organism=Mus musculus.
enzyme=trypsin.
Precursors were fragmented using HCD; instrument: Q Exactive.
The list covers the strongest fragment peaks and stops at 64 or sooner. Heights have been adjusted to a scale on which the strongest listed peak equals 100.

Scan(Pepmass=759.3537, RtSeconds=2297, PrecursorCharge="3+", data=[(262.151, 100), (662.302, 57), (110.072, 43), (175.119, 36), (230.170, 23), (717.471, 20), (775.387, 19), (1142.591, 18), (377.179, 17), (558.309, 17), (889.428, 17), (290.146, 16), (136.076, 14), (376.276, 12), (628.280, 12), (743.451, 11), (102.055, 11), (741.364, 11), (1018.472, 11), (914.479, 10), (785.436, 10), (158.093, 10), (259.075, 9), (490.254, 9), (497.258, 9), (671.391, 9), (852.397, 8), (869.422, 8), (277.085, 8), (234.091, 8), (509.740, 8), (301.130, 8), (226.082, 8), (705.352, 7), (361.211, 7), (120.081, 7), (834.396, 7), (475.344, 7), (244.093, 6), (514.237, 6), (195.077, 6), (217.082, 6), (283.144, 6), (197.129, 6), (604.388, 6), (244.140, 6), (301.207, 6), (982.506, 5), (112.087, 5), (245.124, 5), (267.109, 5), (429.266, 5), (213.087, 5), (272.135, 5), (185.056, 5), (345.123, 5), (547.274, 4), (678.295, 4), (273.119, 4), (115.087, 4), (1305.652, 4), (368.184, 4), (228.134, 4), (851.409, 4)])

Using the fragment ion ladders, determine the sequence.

For precursor m/z 759.3537 and charge 3+: neutral mass 2275.039 Da.

y ladder as read from the C-terminus, with water plus a proton (19.018) as the base:
y1 175.119: +156.101 = R
y2 290.146: +115.027 = perhaps D
y3 377.179: +87.033 = S
y4 514.237: +137.058 = H
y5 628.280: +114.043 = N
y6 741.364: +113.084 = L/I
y7 869.422: +128.058 = Q
y8 982.506: +113.084 = L/I
MH+ exceeds the last y ion by 1293.54, corresponding to residues not identified by this step

b ions: N-terminus first, starting mass one proton (1.007):
b1 361.211: +360.204 = M with the terminal +229.16
b2 490.254: +129.043 = E
b3 547.274: +57.020 = G
b4 662.302: +115.028 = D
b5 775.387: +113.085 = L/I
b6 889.428: +114.041 = N
b7 1018.472: +129.044 = E

b 1018.472 plus y 982.506 differs from the neutral mass plus two protons by 276.08 = possibly E + M(+15.99) (order not shown)

Together the steps give [TMT6plex]-MEGDLNE[276.08]LQLNHS[115.027]R, with each open stretch written as its mass. L is written for L/I.

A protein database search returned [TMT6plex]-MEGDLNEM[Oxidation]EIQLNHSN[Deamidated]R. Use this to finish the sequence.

- M[Oxidation]E: calculated 276.078, observed 276.08
- N[Deamidated]: calculated 115.027, observed 115.027
Total: 2275.041 Da calculated, 2275.039 Da from the precursor.

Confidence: 0.99
Fragment assignments: E immonium 102.06 | H immonium 110.07 | R-NH3 immonium 112.09 | y1-NH3 158.09 | y1 175.12 | NE-H2O internal 226.08 | LN internal 228.13 | intact tag 230.17 | NE internal 244.09 | EM[Oxidation]-H2O internal 259.08 | y2-H2O 272.14 | y2-NH3 273.12 | EM[Oxidation] internal 277.09 | y2 290.15 | b1 361.21 | y3 377.18 | b2 490.25 | y4 514.24 | b3 547.27 | y5 628.28 | b4 662.30 | y6 741.36 | b5 775.39 | y7-H2O 851.41 | y7-NH3 852.40 | y7 869.42 | b6 889.43 | y8 982.51 | b7 1018.47